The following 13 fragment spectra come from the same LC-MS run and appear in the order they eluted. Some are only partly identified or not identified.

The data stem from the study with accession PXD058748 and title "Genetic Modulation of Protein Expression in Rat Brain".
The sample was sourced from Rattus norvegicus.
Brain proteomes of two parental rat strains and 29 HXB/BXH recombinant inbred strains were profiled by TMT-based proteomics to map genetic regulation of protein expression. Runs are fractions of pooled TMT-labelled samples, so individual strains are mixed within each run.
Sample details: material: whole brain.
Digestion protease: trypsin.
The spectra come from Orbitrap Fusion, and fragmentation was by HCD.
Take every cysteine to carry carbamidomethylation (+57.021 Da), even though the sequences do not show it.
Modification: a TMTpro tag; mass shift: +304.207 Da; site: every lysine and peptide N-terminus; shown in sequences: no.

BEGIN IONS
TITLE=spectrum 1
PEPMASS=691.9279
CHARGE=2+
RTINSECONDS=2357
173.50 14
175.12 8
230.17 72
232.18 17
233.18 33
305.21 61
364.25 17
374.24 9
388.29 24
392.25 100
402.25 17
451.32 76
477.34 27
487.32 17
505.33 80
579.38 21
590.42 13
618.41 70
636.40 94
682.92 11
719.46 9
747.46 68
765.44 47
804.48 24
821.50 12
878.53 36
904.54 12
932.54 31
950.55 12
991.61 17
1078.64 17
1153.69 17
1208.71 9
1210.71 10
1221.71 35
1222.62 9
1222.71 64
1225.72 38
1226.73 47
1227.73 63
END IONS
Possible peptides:
* SLLEGQK (0.99)
Modified residues: only the fixed ones; Monoisotopic mass: 1381.8426 Da; Precursor mass error: -1.0 ppm; Matched intensity: 61%; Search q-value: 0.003
Fragment ions: cleaved tag = 305.21 | a1 = 364.25 | b1 = 392.25 | y1 = 451.32 | a2 = 477.34 | b2-H2O = 487.32 | b2 = 505.33 | y2 = 579.38 | a3 = 590.42 | b3 = 618.41 | y3 = 636.40 | precursor-H2O 2+ = 682.92 | a4 = 719.46 | b4 = 747.46 | y4 = 765.44 | b5 = 804.48 | y5 = 878.53 | a6 = 904.54 | b6 = 932.54 | y6 = 991.61

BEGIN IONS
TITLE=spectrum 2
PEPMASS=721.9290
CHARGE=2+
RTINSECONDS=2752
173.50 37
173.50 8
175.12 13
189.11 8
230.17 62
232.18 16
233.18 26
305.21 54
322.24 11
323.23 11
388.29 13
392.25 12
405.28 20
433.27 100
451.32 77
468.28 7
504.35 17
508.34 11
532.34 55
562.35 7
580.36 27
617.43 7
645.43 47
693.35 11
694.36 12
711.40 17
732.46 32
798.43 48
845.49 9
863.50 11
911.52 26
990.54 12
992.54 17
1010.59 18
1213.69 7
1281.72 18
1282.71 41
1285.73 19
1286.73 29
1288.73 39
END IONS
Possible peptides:
* QVLSMEK (0.99)
Modified residues: only the fixed ones; Monoisotopic mass: 1441.8460 Da; Precursor mass error: -1.8 ppm; Matched intensity: 58%; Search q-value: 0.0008
Fragment ions: cleaved tag = 305.21 | a1 = 405.28 | b1 = 433.27 | y1 = 451.32 | a2 = 504.35 | b2 = 532.34 | y2-H2O = 562.35 | y2 = 580.36 | a3 = 617.43 | b3 = 645.43 | y3 = 711.40 | b4 = 732.46 | y4 = 798.43 | b5-H2O = 845.49 | b5 = 863.50 | y5 = 911.52 | b6 = 992.54 | y6 = 1010.59

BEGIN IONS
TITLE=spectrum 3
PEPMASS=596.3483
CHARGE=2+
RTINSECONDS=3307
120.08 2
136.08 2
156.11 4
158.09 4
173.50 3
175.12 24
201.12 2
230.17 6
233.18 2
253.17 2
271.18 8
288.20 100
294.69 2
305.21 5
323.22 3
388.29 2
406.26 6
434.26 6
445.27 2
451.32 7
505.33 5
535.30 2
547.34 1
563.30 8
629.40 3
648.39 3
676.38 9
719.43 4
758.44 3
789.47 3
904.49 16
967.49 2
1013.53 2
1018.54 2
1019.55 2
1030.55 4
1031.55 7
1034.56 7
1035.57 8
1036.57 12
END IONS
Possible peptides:
* EELLDIR (0.80)
Fragment ions: y1-NH3 = 158.09 | y1 = 175.12 | y2-NH3 = 271.18 | y2 = 288.20 | cleaved tag = 305.21 | a1 = 406.26 | b1 = 434.26 | a2 = 535.30 | b2 = 563.30 | y5 = 629.40 | a3 = 648.39 | b3 = 676.38 | y6 = 758.44 | b4 = 789.47 | b5 = 904.49

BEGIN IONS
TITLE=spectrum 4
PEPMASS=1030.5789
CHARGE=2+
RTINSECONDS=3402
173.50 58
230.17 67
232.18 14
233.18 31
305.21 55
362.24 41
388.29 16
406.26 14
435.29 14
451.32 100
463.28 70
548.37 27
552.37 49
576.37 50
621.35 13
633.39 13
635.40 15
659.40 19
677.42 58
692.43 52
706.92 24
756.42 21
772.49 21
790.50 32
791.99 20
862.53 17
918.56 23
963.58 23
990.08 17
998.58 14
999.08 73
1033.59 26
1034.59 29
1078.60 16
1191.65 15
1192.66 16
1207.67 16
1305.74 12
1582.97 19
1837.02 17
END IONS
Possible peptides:
* GTITIQDTGIGM(+15.99)TK (0.99)
Modified residues: oxidation on M12; Monoisotopic mass: 2059.1480 Da; Precursor mass error: -2.3 ppm; Matched intensity: 65%; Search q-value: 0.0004
Fragment ions: cleaved tag = 305.21 | b1 = 362.24 | a2 = 435.29 | y1 = 451.32 | b2 = 463.28 | a3 = 548.37 | y2 = 552.37 | b3 = 576.37 | y3-CH4SO = 635.40 | b4-H2O = 659.40 | b4 = 677.42 | y4-CH4SO = 692.43 | y4 = 756.42 | b5-H2O = 772.49 | b5 = 790.50 | y6-CH4SO = 862.53 | b6 = 918.56 | y7-CH4SO = 963.58 | precursor-CH4SO 2+ = 998.58 | b7 = 1033.59 | b7 isotope = 1034.59 | y8-CH4SO = 1078.60 | b9 = 1191.65 | b9 isotope = 1192.66

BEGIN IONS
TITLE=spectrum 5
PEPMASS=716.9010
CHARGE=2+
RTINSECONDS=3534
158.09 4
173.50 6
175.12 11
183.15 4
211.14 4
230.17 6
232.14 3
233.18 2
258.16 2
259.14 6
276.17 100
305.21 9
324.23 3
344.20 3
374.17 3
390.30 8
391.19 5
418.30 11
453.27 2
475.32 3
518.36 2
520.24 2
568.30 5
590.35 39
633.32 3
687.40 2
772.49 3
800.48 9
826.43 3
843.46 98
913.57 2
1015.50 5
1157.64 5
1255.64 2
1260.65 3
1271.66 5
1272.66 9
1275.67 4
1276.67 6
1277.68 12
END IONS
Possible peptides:
* IGDPLLEDTR (0.99)
Modified residues: only the fixed ones; Monoisotopic mass: 1431.7894 Da; Precursor mass error: -1.4 ppm; Matched intensity: 85%; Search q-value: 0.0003
Fragment ions: y1-NH3 = 158.09 | y1 = 175.12 | int PL-CO = 183.15 | int PL = 211.14 | y2-H2O = 258.16 | y2-NH3 = 259.14 | y2 = 276.17 | cleaved tag = 305.21 | int PLL = 324.23 | y3-NH3 = 374.17 | a1 = 390.30 | y3 = 391.19 | b1 = 418.30 | int PLLE = 453.27 | b2 = 475.32 | y4 = 520.24 | int PLLED = 568.30 | b3 = 590.35 | y5 = 633.32 | b4 = 687.40 | a5 = 772.49 | b5 = 800.48 | y7-NH3 = 826.43 | y7 = 843.46 | b6 = 913.57 | y9 = 1015.50 | b8 = 1157.64

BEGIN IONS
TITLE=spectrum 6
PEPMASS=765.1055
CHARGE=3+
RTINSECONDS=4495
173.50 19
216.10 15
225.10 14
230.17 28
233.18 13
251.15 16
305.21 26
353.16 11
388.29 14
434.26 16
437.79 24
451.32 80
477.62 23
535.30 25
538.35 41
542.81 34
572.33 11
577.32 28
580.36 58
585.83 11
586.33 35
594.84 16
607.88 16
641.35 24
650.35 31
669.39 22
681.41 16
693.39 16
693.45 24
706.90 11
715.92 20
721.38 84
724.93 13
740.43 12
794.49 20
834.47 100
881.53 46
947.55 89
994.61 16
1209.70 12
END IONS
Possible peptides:
* ETWILHSQISTIEK (0.99)
Modified residues: only the fixed ones; Monoisotopic mass: 2292.2975 Da; Precursor mass error: -1.2 ppm; Matched intensity: 74%; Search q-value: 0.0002
Fragment ions: int SQ = 216.10 | int HS = 225.10 | int LH = 251.15 | cleaved tag = 305.21 | int HSQ = 353.16 | b1 = 434.26 | y1 = 451.32 | b2 = 535.30 | b6 2+ = 542.81 | b7-H2O 2+ = 577.32 | y2 = 580.36 | b7 2+ = 586.33 | b8-H2O 2+ = 641.35 | b8 2+ = 650.35 | a3 = 693.39 | y3 = 693.45 | b9 2+ = 706.90 | b3 = 721.38 | y4 = 794.49 | b4 = 834.47 | y5 = 881.53 | b5 = 947.55 | y6 = 994.61 | y8 = 1209.70

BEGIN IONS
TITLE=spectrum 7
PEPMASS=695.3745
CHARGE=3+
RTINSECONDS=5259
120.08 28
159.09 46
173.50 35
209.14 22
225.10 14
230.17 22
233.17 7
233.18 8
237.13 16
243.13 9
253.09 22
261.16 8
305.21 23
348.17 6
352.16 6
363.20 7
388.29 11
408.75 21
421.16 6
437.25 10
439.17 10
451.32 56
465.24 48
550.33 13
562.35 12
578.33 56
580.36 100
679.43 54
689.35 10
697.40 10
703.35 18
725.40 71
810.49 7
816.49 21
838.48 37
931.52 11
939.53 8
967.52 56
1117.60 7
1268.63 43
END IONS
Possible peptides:
* CIFLEWDHVEK (0.99)
Modified residues: only the fixed ones; Monoisotopic mass: 2083.1058 Da; Precursor mass error: -2.0 ppm; Matched intensity: 89%; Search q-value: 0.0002
Fragment ions: F immonium = 120.08 | W immonium = 159.09 | int HV-CO = 209.14 | int DH-CO = 225.10 | int IF-CO = 233.17 | int HV = 237.13 | int LE = 243.13 | int DH = 253.09 | int IF = 261.16 | cleaved tag = 305.21 | int DHV = 352.16 | y4 2+ = 408.75 | a1 = 437.25 | int WDH = 439.17 | y1 = 451.32 | b1 = 465.24 | a2 = 550.33 | y2-H2O = 562.35 | b2 = 578.33 | y2 = 580.36 | y3 = 679.43 | a3 = 697.40 | b8 2+ = 703.35 | b3 = 725.40 | a4 = 810.49 | y4 = 816.49 | b4 = 838.48 | y5 = 931.52 | a5 = 939.53 | b5 = 967.52 | y6 = 1117.60 | b7 = 1268.63

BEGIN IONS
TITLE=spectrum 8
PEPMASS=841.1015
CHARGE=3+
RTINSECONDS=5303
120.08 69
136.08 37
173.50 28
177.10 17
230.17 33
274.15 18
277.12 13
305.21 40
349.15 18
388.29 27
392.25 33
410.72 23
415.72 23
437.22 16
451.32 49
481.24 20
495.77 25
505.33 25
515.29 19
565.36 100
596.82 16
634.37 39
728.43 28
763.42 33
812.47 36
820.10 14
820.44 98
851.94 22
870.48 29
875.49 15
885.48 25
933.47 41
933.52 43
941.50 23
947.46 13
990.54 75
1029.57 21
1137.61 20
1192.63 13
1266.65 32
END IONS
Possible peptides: no reliable match

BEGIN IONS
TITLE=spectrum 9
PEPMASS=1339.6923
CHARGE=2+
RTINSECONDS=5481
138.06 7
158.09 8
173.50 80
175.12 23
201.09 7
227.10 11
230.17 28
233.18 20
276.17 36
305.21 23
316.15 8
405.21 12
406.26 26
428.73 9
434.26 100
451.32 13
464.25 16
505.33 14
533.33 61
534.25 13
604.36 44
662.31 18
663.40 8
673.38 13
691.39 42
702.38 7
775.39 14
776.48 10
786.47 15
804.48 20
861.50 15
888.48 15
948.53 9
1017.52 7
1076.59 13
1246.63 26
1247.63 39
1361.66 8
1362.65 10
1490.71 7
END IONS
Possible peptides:
* EVASLGSQLQDTQELLQEETR (0.99)
Modified residues: only the fixed ones; Monoisotopic mass: 2677.3731 Da; Precursor mass error: -1.1 ppm; Matched intensity: 75%; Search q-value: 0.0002
Fragment ions: y1-NH3 = 158.09 | y1 = 175.12 | y2 = 276.17 | cleaved tag = 305.21 | y3 = 405.21 | a1 = 406.26 | b1 = 434.26 | a2 = 505.33 | b2 = 533.33 | y4 = 534.25 | b3 = 604.36 | y5 = 662.31 | a4 = 663.40 | b4-H2O = 673.38 | b4 = 691.39 | y6 = 775.39 | a5 = 776.48 | b5-H2O = 786.47 | b5 = 804.48 | b6 = 861.50 | y7 = 888.48 | b7 = 948.53 | y8 = 1017.52 | b8 = 1076.59 | y10 = 1246.63 | y10 isotope = 1247.63 | y11 = 1361.66 | y11 isotope = 1362.65

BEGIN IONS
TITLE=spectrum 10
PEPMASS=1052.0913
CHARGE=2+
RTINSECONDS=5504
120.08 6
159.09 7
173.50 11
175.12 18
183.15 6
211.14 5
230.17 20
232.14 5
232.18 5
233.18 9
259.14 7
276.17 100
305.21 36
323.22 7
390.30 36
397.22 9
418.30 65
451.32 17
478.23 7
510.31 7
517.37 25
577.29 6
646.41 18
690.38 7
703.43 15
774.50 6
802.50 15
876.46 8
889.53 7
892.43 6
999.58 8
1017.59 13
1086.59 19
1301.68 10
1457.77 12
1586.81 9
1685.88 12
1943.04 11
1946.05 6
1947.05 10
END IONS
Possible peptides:
* IVEGVSQPIWLVSDTR (0.99)
Modified residues: only the fixed ones; Monoisotopic mass: 2102.1696 Da; Precursor mass error: -0.8 ppm; Matched intensity: 81%; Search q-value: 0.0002
Fragment ions: W immonium = 159.09 | y1 = 175.12 | int PI-CO = 183.15 | int PI = 211.14 | y2-NH3 = 259.14 | y2 = 276.17 | cleaved tag = 305.21 | a1 = 390.30 | int PIW = 397.22 | b1 = 418.30 | y4 = 478.23 | int PIWL = 510.31 | b2 = 517.37 | y5 = 577.29 | b3 = 646.41 | y6 = 690.38 | b4 = 703.43 | a5 = 774.50 | b5 = 802.50 | y7 = 876.46 | b6 = 889.53 | b7-H2O = 999.58 | b7 = 1017.59 | y9 = 1086.59 | y11 = 1301.68 | y13 = 1457.77 | y14 = 1586.81 | y15 = 1685.88

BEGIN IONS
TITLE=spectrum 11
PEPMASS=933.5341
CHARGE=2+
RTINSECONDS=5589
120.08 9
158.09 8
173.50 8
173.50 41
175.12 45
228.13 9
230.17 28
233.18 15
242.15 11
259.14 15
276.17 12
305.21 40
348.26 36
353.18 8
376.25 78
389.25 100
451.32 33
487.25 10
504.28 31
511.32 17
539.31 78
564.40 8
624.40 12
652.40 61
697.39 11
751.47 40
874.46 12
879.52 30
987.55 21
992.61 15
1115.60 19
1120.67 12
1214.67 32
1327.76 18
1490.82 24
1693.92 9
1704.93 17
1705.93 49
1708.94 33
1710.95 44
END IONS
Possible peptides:
* AYIVQLQIEDLTR (0.99)
Modified residues: only the fixed ones; Monoisotopic mass: 1865.0583 Da; Precursor mass error: -2.5 ppm; Matched intensity: 71%; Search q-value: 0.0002
Fragment ions: y1-NH3 = 158.09 | y1 = 175.12 | int VQ = 228.13 | int QL = 242.15 | y2-NH3 = 259.14 | y2 = 276.17 | cleaved tag = 305.21 | a1 = 348.26 | b1 = 376.25 | y3 = 389.25 | y4-NH3 = 487.25 | y4 = 504.28 | a2 = 511.32 | b2 = 539.31 | a3 = 624.40 | b3 = 652.40 | b4 = 751.47 | y7 = 874.46 | b5 = 879.52 | y8 = 987.55 | b6 = 992.61 | y9 = 1115.60 | b7 = 1120.67 | y10 = 1214.67 | y11 = 1327.76 | y12 = 1490.82

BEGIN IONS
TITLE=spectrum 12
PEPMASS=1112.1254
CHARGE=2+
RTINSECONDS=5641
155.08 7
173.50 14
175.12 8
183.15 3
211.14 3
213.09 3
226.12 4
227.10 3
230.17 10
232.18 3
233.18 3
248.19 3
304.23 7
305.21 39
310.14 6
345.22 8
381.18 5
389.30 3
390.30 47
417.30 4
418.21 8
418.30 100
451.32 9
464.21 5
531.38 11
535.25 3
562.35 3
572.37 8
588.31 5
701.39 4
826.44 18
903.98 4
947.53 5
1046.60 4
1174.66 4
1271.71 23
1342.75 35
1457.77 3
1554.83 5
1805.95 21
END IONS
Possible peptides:
* LPGPPDAPGAVFVLGGEGLR (0.99)
Modified residues: only the fixed ones; Monoisotopic mass: 2222.2384 Da; Precursor mass error: -1.0 ppm; Matched intensity: 80%; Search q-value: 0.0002
Fragment ions: int PG = 155.08 | y1 = 175.12 | int PD = 213.09 | int APG = 226.12 | cleaved tag = 305.21 | int PPD = 310.14 | y3 = 345.22 | int PPDA = 381.18 | a1 = 390.30 | b1 = 418.30 | int PGPPD = 464.21 | int PGPPDA = 535.25 | b3 = 572.37 | y6 = 588.31 | y7 = 701.39 | y17 2+ = 826.44 | y9 = 947.53 | y10 = 1046.60 | y12 = 1174.66 | y13 = 1271.71 | y14 = 1342.75 | y15 = 1457.77 | y16 = 1554.83 | y19 = 1805.95

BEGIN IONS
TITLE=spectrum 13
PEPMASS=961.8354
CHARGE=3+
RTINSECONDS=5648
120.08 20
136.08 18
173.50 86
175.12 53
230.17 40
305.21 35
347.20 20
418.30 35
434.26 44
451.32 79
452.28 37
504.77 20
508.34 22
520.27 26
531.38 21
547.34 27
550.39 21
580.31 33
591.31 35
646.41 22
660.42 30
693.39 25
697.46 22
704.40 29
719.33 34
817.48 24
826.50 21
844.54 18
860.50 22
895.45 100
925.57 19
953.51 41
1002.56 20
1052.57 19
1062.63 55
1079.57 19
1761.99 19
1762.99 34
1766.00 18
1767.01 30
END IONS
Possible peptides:
* GMSISDLAGTLSTDDLNALIAHAHR (0.90)
Modified residues: only the fixed ones; Monoisotopic mass: 2882.4881 Da; Precursor mass error: -1.3 ppm; Matched intensity: 31%; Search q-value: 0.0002
Fragment ions: y1 = 175.12 | cleaved tag = 305.21 | y4 = 520.27 | b3 = 580.31 | y5 = 591.31 | b4 = 693.39 | y6 = 704.40 | y7 = 817.48 | b6 = 895.45 | y9 = 1002.56 | b8 = 1079.57